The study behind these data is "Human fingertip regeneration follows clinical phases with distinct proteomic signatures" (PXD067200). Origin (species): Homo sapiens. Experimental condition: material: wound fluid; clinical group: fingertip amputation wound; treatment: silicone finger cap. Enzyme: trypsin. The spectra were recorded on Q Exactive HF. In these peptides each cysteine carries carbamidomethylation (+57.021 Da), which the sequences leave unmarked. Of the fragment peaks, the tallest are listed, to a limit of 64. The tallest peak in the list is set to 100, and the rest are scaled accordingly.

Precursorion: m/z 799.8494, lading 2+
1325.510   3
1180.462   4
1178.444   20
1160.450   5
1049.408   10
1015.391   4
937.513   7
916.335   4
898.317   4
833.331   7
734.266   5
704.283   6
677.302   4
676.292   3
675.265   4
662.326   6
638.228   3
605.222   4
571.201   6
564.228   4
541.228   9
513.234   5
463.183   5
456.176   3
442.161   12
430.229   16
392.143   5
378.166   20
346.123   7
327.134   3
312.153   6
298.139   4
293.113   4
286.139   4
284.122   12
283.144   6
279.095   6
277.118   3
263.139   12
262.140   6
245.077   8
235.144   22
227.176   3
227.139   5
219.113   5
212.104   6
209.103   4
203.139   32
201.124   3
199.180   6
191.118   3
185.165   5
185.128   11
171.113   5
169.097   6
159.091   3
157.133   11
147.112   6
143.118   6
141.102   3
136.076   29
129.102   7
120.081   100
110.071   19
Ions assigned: 203.139 is y2 +IA, 263.139 is b2 +VY, 378.166 is b3 +D, 541.228 is b4 +Y, 704.283 is b5 +Y, 833.331 is b6 +E, 1049.408 is b8 +TD, 1178.444 is b9 +E, 1325.510 is b10 +F, 185.128 is y2-H2O, 1160.450 is b9-H2O, 235.144 is a2, 513.234 is a4, 676.292 is a5, 191.118 is int(FA-CO), 219.113 is int(FA), 245.077 is int(DE), 277.118 is int(EF), 279.095 is int(YD), 293.113 is int(YE), 327.134 is int(YY), 346.123 is int(ETD), 392.143 is int(DEF), 442.161 is int(YDY), 456.176 is int(YYE), 463.183 is int(DEFA), 571.201 is int(DYYE), 605.222 is int(YDYY), 120.081 is Imm-F, 136.076 is Imm-Y
Sequences that fit:
- VYDYYETDEFAIA - 0.99
Mods: none
Calculated mass: 1597.6824 Da
Intensity explained: 65%
Cleavages seen: 9 of 12
Protein's organism: Homo sapiens
Observed mass: 1597.684 Da
Termini: one end was not made by the enzyme